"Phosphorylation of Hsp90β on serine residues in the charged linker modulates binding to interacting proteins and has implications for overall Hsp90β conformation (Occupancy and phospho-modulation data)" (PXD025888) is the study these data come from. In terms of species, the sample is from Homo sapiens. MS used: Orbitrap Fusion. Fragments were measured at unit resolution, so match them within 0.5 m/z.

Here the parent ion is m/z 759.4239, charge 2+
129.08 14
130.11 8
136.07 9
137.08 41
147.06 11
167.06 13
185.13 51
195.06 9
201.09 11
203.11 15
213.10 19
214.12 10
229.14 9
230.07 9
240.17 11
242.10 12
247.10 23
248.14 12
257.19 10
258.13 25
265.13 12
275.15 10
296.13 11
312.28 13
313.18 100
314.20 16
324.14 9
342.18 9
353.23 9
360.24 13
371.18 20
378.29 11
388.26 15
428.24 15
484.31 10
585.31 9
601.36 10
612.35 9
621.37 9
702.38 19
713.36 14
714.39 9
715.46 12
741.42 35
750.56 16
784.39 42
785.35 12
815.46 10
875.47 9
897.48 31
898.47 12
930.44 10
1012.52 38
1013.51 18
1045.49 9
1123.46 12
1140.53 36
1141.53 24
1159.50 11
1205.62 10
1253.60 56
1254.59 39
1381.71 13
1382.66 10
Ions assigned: 185.13 (y1 +R[Label:13C(6)15N(4)]), 313.18 (y2 +Q), 428.24 (y3 +D), 612.35 (y5 +LA), 713.36 (y6 +T), 784.39 (y7 +A), 897.48 (y8 +I), 1012.52 (y9 +D), 1140.53 (y10 +Q), 1253.60 (y11 +L), 1381.71 (y12 +Q), 265.13 (b2 +K[Label:13C(6)15N(2)]Q), 378.29 (b3 +L), 621.37 (b5 +QD), 1205.62 (b11), 167.06 (y1-H2O), 296.13 (y2-NH3), 247.10 (b2-H2O), 360.24 (b3-H2O), 750.56 (prec-H2O++), 714.39 (y6 isotope), 785.35 (y7 isotope), 898.47 (y8 isotope), 1013.51 (y9 isotope), 1141.53 (y10 isotope), 1254.59 (y11 isotope), 1382.66 (y12 isotope)
Ranked matches:
  K[Label:13C(6)15N(2)]QLQDIATLADQR[Label:13C(6)15N(4)] (99%)
PTMs: a heavy SILAC label on K1 and a heavy SILAC label on R13
Formula: C51[13C]12H110N14[15N]6O22
Mass error: +0.3 ppm
Share of listed intensity explained: 57%
Backbone bonds with an ion: 11 of 12
Source protein: Importin-7 (IPO7, O95373)
Position in protein: 990-1002
Species: Homo sapiens
Residues the ladder does not order: L9-A10